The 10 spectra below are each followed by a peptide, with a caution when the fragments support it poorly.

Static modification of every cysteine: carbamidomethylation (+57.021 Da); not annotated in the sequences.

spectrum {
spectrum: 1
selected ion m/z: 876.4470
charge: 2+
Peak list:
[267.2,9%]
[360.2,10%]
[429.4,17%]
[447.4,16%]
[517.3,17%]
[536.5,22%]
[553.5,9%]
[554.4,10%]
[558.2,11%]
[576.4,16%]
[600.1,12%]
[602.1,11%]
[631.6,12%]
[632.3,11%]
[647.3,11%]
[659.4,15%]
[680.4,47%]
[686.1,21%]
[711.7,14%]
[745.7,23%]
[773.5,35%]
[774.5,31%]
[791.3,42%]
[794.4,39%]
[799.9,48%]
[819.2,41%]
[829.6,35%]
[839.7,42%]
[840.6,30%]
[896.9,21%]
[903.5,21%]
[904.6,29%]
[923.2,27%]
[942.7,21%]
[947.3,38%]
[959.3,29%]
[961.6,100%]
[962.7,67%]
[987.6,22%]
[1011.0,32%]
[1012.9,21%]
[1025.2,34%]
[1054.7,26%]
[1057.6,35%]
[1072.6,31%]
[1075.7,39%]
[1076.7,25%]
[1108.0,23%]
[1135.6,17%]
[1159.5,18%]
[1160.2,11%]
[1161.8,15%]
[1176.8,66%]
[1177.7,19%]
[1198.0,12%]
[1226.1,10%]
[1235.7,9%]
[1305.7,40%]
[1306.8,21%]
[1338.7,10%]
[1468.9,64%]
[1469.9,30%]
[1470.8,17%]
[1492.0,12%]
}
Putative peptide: [Delta:H(2)C(2)]-EKYETNPALYGELAK
Posterior probability: 0.80
Runners-up: none
Fragment annotation: 517.3 y5 | 680.4 y6 +Y | 961.6 y9 +PAL | 1075.7 y10 +N | 1176.8 y11 +T | 1305.7 y12 +E | 1468.9 y13 +Y | 447.4 b3 +[Delta:H(2)C(2)]-EKY | 576.4 b4 +E | 791.3 b6 +TN | 959.3 b8 +PA | 1072.6 b9 +L | 1235.7 b10 +Y | 711.7 b12²⁺ +GE | 267.2 b2-NH3 | 429.4 b3-H2O | 558.2 b4-H2O | 659.4 b5-H2O | 773.5 b6-H2O | 1054.7 b9-H2O | 962.7 y9 13C | 1076.7 y10 13C | 1177.7 y11 13C | 1306.8 y12 13C | 1469.9 y13 13C

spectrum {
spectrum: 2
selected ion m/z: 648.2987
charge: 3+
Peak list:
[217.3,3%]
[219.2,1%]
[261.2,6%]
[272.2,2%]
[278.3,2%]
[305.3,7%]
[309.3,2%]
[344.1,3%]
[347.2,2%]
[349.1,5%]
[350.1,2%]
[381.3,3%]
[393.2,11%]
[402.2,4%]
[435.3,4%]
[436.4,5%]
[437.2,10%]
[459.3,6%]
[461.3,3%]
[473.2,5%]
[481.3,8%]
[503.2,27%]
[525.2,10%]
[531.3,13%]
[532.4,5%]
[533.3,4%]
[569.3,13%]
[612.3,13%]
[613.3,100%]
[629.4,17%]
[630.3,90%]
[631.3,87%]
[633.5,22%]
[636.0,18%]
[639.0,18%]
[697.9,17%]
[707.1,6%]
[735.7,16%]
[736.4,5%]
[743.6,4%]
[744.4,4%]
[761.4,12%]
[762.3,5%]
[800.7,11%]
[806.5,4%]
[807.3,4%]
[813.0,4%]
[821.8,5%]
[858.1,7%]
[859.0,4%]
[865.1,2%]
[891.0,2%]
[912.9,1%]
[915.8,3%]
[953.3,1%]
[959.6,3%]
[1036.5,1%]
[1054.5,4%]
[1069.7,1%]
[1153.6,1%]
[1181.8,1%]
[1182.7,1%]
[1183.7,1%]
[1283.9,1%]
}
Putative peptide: [Formyl]-DAEEWFFTKTEELNR
Posterior probability: 0.80
Runners-up: none
Fragment annotation: 402.2 y3 +LNR | 531.3 y4 +E | 761.4 y6 +TE | 381.3 y6²⁺ | 569.3 y9²⁺ +FTK | 735.7 y11²⁺ +WF | 800.7 y12²⁺ +E | 865.1 y13²⁺ +E | 344.1 b3 +[Formyl]-DAE | 473.2 b4 +E | 806.5 b6 +WF | 953.3 b7 +F | 1054.5 b8 +T | 707.1 b11²⁺ +KTE | 436.4 y7-H2O²⁺ | 633.5 b10-H2O²⁺ | 697.9 b11-H2O²⁺ | 532.4 y4 13C | 762.3 y6 13C

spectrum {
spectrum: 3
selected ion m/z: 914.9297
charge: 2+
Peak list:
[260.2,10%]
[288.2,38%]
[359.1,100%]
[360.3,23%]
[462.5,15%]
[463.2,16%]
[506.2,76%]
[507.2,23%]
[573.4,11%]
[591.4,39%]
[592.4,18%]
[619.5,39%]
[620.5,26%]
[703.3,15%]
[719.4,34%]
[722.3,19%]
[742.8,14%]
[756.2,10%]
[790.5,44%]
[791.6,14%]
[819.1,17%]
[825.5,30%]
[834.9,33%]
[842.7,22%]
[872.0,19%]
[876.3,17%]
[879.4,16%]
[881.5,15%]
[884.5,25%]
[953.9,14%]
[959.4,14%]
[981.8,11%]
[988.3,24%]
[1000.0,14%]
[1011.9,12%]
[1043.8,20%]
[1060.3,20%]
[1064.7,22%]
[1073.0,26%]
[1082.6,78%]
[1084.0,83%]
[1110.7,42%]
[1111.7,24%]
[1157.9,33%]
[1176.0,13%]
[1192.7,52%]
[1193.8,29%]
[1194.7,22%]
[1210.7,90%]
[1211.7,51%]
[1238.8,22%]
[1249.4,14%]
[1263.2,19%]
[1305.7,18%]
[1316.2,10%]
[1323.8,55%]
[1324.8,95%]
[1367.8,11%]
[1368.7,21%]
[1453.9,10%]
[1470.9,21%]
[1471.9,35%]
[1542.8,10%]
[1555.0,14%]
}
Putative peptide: [Delta:H(2)C(2)]-NFAFIQYEAQEDATR
Posterior probability: 0.90
Runners-up: none
Order not fixed by the main ion series: N1-F2, Y7-E8, D12-R15
Fragment annotation: 462.5 y4 | 591.4 y5 +E | 719.4 y6 +Q | 790.5 y7 +A | 1082.6 y9 +YE | 1210.7 y10 +Q | 1323.8 y11 +I | 1470.9 y12 +F | 288.2 b2 +[Delta:H(2)C(2)]-NF | 619.5 b5 +AFI | 1110.7 b9 | 1238.8 b10 +Q | 1367.8 b11 +E | 573.4 y5-H2O | 1305.7 y11-H2O | 260.2 a2 | 592.4 y5 13C | 791.6 y7 13C | 1111.7 b9 13C | 1211.7 y10 13C

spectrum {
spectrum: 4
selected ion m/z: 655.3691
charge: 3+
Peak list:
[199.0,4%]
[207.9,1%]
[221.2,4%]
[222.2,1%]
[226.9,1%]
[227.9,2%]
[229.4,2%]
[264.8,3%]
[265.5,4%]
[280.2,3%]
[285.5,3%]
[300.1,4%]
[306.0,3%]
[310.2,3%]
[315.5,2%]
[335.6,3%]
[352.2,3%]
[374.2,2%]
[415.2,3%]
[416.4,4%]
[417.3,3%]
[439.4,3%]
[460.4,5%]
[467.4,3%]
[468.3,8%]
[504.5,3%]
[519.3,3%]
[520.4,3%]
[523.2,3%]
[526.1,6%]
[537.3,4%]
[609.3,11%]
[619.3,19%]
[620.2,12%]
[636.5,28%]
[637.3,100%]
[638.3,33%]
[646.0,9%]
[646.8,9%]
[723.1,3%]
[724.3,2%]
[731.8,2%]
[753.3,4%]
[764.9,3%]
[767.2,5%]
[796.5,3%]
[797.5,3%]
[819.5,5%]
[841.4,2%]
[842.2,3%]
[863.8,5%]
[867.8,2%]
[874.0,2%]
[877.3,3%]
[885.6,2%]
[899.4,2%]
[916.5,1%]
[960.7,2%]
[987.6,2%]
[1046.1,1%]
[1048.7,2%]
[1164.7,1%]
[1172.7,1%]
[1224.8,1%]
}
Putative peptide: [Delta:H(2)C(2)]-DSRRPKPGGDVTIGELLK
Posterior probability: 0.70
Runners-up: none
Fragment annotation: 280.2 y5²⁺ | 987.6 y9 | 796.5 b15²⁺

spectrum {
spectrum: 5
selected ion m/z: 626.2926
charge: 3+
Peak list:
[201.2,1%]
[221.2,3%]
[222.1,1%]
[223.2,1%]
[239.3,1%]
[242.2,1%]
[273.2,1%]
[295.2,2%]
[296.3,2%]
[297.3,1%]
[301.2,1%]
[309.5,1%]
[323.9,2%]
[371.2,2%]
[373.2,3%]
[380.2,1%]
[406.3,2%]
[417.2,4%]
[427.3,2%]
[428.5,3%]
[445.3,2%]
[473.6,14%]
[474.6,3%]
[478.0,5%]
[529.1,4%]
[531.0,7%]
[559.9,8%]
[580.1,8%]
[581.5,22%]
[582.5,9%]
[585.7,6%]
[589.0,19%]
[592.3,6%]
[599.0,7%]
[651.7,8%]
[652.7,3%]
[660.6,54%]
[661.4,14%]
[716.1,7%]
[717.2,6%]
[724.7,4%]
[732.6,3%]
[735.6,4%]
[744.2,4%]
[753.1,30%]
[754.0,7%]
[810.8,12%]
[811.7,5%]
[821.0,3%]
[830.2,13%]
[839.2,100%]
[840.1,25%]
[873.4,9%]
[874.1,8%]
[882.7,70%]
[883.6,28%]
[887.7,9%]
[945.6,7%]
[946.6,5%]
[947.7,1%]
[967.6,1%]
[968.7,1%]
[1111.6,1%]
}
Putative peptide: ISGDGQGTTDGEVDKNQR
Posterior probability: 0.99
Runners-up: none
Order not fixed by the main ion series: Q6-T8, G11-K15, N16-R18
Fragment annotation: 417.2 y3 +NQR | 945.6 y8 | 473.6 y8²⁺ | 531.0 y9²⁺ +D | 581.5 y10²⁺ +T | 724.7 y13²⁺ +QGT | 753.1 y14²⁺ +G | 810.8 y15²⁺ +D | 839.2 y16²⁺ +G | 882.7 y17²⁺ +S | 589.0 y17³⁺ | 373.2 b4 | 830.2 y16-H2O²⁺ | 873.4 y17-H2O²⁺ | 651.7 y12-H2O²⁺ or y12-NH3²⁺ | 660.6 y12²⁺ or y5 | 946.6 y8 13C

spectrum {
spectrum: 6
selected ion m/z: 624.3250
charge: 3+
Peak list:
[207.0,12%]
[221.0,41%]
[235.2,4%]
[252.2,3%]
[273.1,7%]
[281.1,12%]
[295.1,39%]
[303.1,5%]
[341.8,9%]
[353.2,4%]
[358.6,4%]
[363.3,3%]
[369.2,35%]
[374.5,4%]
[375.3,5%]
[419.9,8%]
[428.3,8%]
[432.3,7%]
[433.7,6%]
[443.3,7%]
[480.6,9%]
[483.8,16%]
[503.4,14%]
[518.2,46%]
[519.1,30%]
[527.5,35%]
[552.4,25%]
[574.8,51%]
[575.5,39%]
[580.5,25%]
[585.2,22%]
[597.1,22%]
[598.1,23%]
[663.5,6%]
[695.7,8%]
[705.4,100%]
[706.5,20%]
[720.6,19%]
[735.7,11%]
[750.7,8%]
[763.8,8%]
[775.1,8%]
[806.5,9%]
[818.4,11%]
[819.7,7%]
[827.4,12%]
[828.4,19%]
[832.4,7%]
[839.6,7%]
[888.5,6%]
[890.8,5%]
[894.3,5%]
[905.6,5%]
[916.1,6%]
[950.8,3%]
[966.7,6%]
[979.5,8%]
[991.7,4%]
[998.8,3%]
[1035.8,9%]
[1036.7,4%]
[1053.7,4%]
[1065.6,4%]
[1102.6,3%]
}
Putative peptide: [Delta:H(2)C(2)]-KQISNLQQSISDAEQR
Posterior probability: 0.65
Runners-up: none
Fragment annotation: 303.1 y2 +QR | 432.3 y3 +E | 503.4 y4 +A | 252.2 y4²⁺ | 705.4 y6 +SD | 353.2 y6²⁺ | 818.4 y7 +I | 905.6 y8 +S | 597.1 b5 | 419.9 b7²⁺ +LQ | 966.7 b8 +Q | 483.8 b8²⁺ | 1053.7 b9 +S | 527.5 b9²⁺ | 720.6 b13²⁺ | 888.5 y8-NH3 | 574.8 b10-H2O²⁺ | 706.5 y6 13C

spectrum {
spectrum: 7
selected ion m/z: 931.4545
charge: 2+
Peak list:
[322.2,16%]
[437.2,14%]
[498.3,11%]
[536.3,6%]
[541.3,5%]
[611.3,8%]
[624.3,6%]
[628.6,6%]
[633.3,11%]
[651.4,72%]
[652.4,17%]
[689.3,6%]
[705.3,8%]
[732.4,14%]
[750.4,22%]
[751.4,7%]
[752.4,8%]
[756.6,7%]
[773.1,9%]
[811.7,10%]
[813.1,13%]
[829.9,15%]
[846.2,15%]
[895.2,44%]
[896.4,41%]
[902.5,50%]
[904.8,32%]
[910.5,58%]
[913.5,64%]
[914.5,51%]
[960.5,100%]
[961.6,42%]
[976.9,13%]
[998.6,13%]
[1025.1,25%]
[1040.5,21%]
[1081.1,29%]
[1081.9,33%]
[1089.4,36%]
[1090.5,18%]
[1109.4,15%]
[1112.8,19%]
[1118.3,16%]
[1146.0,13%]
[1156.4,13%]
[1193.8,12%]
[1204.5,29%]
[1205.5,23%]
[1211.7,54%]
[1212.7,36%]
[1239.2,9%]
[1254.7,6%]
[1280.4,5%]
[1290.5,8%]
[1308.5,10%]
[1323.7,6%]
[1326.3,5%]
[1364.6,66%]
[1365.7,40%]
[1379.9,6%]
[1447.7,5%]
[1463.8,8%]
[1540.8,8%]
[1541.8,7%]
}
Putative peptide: GILDVCDEPLVS[Formyl]VDFR
Posterior probability: 0.90
Runners-up: none
Order not fixed by the main ion series: G1-D4, P9-L10, F15-R16
Fragment annotation: 322.2 y2 +FR | 437.2 y3 +D | 536.3 y4 +V | 651.4 y5 +S[Formyl] | 750.4 y6 +V | 960.5 y8 +PL | 1089.4 y9 +E | 1204.5 y10 +D | 1364.6 y11 +C | 1463.8 y12 +V | 498.3 b5 | 773.1 b7 +CD | 902.5 b8 +E | 1112.8 b10 +PL | 1211.7 b11 +V | 1540.8 b14 +S[Formyl]VD | 633.3 y5-H2O | 1193.8 b11-H2O | 1308.5 b12-H2O | 732.4 y6-H2O or y12²⁺ | 652.4 y5 13C | 751.4 y6 13C | 961.6 y8 13C | 1090.5 y9 13C | 1205.5 y10 13C | 1212.7 b11 13C | 1365.7 y11 13C | 1541.8 b14 13C

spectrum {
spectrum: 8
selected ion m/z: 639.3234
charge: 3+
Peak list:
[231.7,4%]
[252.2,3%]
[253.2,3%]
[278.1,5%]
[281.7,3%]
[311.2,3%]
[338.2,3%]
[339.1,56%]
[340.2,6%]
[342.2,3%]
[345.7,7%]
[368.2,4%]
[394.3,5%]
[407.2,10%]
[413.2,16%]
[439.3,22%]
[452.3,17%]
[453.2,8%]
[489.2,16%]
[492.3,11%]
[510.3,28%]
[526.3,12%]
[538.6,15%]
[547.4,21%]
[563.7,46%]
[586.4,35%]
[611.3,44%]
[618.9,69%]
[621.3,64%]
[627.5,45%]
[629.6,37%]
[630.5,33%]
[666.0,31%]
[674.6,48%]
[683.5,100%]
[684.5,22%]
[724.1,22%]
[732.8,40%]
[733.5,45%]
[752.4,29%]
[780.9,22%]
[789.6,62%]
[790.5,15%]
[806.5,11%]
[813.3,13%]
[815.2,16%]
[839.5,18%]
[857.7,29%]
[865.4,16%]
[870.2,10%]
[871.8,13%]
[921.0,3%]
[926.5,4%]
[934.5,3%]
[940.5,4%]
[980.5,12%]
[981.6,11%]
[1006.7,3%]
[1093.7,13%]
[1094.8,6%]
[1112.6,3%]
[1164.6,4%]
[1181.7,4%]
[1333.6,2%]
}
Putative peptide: none found

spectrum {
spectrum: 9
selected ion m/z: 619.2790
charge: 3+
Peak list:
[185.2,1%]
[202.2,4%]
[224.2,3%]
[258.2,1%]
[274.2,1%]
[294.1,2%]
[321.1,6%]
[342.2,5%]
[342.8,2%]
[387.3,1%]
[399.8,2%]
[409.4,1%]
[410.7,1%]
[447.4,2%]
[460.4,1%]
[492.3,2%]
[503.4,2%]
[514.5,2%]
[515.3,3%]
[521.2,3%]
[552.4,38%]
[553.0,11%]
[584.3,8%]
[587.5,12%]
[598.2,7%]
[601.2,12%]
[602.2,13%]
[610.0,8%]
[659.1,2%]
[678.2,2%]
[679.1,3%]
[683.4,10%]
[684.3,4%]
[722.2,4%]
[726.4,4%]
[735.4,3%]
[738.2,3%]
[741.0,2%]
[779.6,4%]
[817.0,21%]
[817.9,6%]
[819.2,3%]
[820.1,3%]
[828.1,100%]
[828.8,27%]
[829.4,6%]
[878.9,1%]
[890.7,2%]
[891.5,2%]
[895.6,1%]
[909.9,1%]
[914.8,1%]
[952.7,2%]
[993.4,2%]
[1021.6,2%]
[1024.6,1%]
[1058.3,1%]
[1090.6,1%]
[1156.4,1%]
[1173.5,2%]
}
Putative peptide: SNPDSWEGYDPAQLVR + a sodium ion in place of a proton (+21.982 Da) (site open)
Posterior probability: 0.90
Runners-up: none
Fragment annotation: 515.3 y4 | 683.4 y6 +PA | 342.2 y6²⁺ | 492.3 y8²⁺ +YD[Cation:Na] | 678.2 y11²⁺ +WEG | 779.6 y13²⁺ +DS | 828.1 y14²⁺ +P | 202.2 b2 +SN | 587.5 b10²⁺ | 735.4 b13²⁺ +PAQ | 726.4 b13-H2O²⁺ | 684.3 y6 13C

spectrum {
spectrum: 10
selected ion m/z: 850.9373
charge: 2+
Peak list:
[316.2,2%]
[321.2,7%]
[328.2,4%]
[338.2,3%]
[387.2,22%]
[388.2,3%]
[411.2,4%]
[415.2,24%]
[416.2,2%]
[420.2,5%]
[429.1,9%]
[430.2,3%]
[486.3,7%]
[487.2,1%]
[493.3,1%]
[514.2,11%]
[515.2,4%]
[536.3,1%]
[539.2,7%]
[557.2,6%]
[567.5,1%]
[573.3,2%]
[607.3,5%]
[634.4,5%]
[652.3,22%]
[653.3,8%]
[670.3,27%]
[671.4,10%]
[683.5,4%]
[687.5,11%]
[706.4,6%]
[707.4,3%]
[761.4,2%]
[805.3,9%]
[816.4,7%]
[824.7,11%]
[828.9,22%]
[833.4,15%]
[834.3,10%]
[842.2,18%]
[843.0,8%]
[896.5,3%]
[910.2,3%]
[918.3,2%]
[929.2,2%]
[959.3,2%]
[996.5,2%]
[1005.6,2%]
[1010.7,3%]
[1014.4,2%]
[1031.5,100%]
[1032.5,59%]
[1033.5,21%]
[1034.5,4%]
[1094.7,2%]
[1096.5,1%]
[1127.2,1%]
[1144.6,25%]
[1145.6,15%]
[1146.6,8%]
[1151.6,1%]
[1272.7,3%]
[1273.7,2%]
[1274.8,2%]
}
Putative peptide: [Formyl]-GIETKLPEVVNCSAR
Posterior probability: 0.85
Runners-up: none
Order not fixed by the main ion series: G1-E3, P7-E8, N11-R15
Fragment annotation: 607.3 y5 | 706.4 y6 +V | 805.3 y7 +V | 1031.5 y9 +PE | 1144.6 y10 +L | 1272.7 y11 +K | 687.5 y12²⁺ +T | 328.2 b3 +[Formyl]-GIE | 429.1 b4 +T | 557.2 b5 +K | 670.3 b6 +L | 896.5 b8 +PE | 1014.4 y9-NH3 | 411.2 b4-H2O | 539.2 b5-H2O | 652.3 b6-H2O | 842.2 precursor-H2O²⁺ | 430.2 b4 13C | 671.4 b6 13C | 707.4 y6 13C | 1032.5 y9 13C | 1145.6 y10 13C | 1273.7 y11 13C

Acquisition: Sample from Arabidopsis thaliana. The protease here was trypsin. MS used: LTQ Orbitrap Velos. Fragments were measured at unit resolution, so match them within 0.5 m/z.